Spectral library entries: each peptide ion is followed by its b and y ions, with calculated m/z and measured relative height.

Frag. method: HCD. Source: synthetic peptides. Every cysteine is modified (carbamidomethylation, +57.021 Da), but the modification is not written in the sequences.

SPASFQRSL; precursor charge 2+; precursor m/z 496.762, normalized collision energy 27
132.102 / 0.04 y1
185.092 / 0.48 b2
219.134 / 0.03 y2
256.129 / 0.35 b3
325.685 / 0.03 y5 2+
343.161 / 0.12 b4
375.235 / 0.09 y3
387.698 / 0.07 b7 2+
404.719 / 0.05 y7 2+
431.214 / 0.09 b8 2+
453.246 / 0.96 y8 2+
490.230 / 0.03 b5
503.294 / 0.24 y4
618.288 / 0.01 b6
650.362 / 0.44 y5
737.394 / 1.00 y6
774.389 / 0.03 b7
808.431 / 0.99 y7
861.421 / 0.06 b8
905.484 / 0.04 y8

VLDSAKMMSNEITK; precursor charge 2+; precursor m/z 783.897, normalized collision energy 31
147.113 / 0.39 y1
213.160 / 0.39 b2
248.160 / 0.94 y2
328.187 / 0.28 b3
361.245 / 0.22 y3
486.256 / 0.22 b5
541.273 / 0.17 y9 2+
603.778 / 0.22 b11 2+
614.351 / 0.11 b6
620.307 / 0.61 y11 2+
677.821 / 0.72 y12 2+
691.362 / 0.33 y6
710.844 / 0.17 b13 2+
734.363 / 0.56 y13 2+
745.391 / 0.28 b7
822.403 / 0.61 y7
876.432 / 0.17 b8
953.443 / 1.00 y8
963.464 / 0.06 b9
1081.538 / 0.67 y9
1152.575 / 0.28 y10
1206.549 / 0.39 b11
1239.607 / 0.17 y11
1319.633 / 0.22 b12
1354.634 / 0.33 y12

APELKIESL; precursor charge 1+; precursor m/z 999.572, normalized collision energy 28
169.097 / 0.05 b2
298.140 / 0.28 b3
411.224 / 0.40 b4
539.319 / 0.59 b5
589.356 / 0.27 y5
652.403 / 1.00 b6
702.440 / 0.19 y6
781.445 / 0.82 b7
831.482 / 0.04 y7
868.477 / 0.41 b8
928.535 / 0.06 y8

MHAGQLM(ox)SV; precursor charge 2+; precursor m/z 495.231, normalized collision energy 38
118.086 / 0.39 y1
205.118 / 0.69 y2
263.116 / 0.05 b5 2+
269.107 / 0.94 b2
319.658 / 0.03 b6 2+
340.144 / 0.37 b3
352.154 / 0.05 y3
397.165 / 0.13 b4
465.238 / 0.03 y4
525.224 / 1.00 b5
638.308 / 0.76 b6
721.355 / 0.08 y7
785.343 / 0.06 b7
872.375 / 0.02 b8

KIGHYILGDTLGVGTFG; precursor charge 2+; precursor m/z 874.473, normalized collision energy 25
223.108 / 0.46 y2
242.186 / 0.03 b2
324.155 / 0.16 y3
381.177 / 0.18 y4
436.267 / 0.10 b4
480.245 / 0.11 y5
537.267 / 0.27 y6
549.801 / 0.06 b10 2+
599.330 / 0.14 b5
606.343 / 0.08 b11 2+
634.854 / 0.61 b12 2+
650.351 / 0.08 y7
684.388 / 0.98 b13 2+
712.414 / 0.42 b6
712.898 / 0.45 b14 2+
751.398 / 0.05 y8
763.422 / 1.00 b15 2+
825.498 / 0.32 b7
836.956 / 0.50 b16 2+
882.520 / 0.05 b8
923.447 / 0.10 y10
997.547 / 0.14 b9
1036.531 / 0.11 y11
1098.594 / 0.09 b10
1211.678 / 0.32 b11
1268.700 / 0.20 b12
1367.768 / 0.31 b13
1424.790 / 0.05 b14

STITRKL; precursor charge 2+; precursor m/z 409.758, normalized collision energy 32
132.102 / 0.04 y1
189.087 / 0.21 b2
259.176 / 0.03 y4 2+
260.197 / 0.04 y2
315.719 / 0.14 y5 2+
366.242 / 0.10 y6 2+
416.298 / 0.08 y3
517.346 / 1.00 y4
559.320 / 0.02 b5
630.430 / 0.95 y5
687.415 / 0.05 b6
731.477 / 0.09 y6

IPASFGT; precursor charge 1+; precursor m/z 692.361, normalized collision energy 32
120.066 / 0.03 y1
177.087 / 0.07 y2
211.144 / 0.57 b2
282.181 / 0.33 b3
369.213 / 0.44 b4
411.187 / 0.11 y4
516.282 / 0.18 b5
573.303 / 0.16 b6
579.277 / 1.00 y6

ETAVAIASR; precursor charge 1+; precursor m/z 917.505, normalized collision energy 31
175.119 / 0.59 y1
262.151 / 0.20 y2
302.135 / 0.39 b3
333.188 / 0.24 y3
401.203 / 0.31 b4
472.240 / 1.00 b5
585.324 / 0.30 b6
687.415 / 0.13 y7
788.462 / 0.92 y8

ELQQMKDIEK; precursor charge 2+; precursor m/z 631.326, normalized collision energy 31
147.113 / 1.00 y1
243.134 / 0.28 b2
276.155 / 0.51 y2
371.193 / 0.25 b3
389.239 / 0.56 y3
446.234 / 0.03 y7 2+
499.251 / 0.18 b4
504.266 / 0.53 y4
510.263 / 0.49 y8 2+
566.805 / 0.44 y9 2+
630.292 / 0.13 b5
632.361 / 0.56 y5
758.387 / 0.03 b6
763.402 / 0.91 y6
873.413 / 0.78 b7
891.460 / 0.87 y7
986.498 / 0.30 b8
1019.519 / 0.61 y8
1115.540 / 0.22 b9